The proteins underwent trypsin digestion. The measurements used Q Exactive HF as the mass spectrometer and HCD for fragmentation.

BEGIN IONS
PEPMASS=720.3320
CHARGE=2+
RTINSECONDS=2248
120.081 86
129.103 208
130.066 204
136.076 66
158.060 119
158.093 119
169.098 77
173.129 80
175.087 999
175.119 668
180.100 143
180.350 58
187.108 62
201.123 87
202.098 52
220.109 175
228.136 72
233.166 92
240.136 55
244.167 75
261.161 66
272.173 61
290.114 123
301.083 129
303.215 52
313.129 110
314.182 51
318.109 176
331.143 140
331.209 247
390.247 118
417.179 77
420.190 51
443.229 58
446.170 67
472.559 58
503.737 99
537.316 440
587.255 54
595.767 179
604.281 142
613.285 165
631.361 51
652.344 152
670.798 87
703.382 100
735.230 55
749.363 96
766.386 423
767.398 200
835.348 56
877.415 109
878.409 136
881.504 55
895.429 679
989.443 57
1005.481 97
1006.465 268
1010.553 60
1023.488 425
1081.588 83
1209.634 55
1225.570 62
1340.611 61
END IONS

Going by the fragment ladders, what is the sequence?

Neutral precursor mass: 1438.649 Da, from m/z 720.3320 at charge 2+.

The y series is read from the C-terminus and starts from water plus a proton (19.018):
y1 175.119: +156.101 = R
y2 303.215: +128.096 = K
y3 390.247: +87.032 = S
y4 537.316: +147.069 = F
y5 652.344: +115.028 = D
y6 766.386: +114.042 = N
y7 895.429: +129.043 = E
y8 1023.488: +128.059 = Q
y? 1225.570: +202.082 = possibly A + M, or C + V, or T + T (order not shown)
Intact peptide (MH+) less the final y ion: 214.09 = possibly D + V (order not shown)

These singly charged ions give only part of the sequence: {214.09}{202.082}QENDFSKR.

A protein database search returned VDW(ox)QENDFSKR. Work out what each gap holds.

Gap 214.09 -> VD (214.095)
Gap 202.082 -> W(ox) (202.074)
Whole peptide: calculated 1438.648 Da, measured 1438.649.

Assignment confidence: high
Annotated peaks: 120.08: imm. F, 158.09: y1-NH3, 175.12: y1, 187.11: a2, 290.11: DW(ox)-CO internal, 303.22: y2, 318.11: DW(ox) internal, 331.14: W(ox)Q internal, 390.25: y3, 417.18: b3, 446.17: DW(ox)Q internal, 503.74: y8-NH3++, 537.32: y4, 604.28: y9-H2O++, 613.29: y9++, 652.34: y5, 670.80: y10++, 749.36: y6-NH3, 766.39: y6, 877.42: y7-H2O, 878.41: y7-NH3, 895.43: y7, 1005.48: y8-H2O, 1006.47: y8-NH3, 1023.49: y8, 1225.57: y9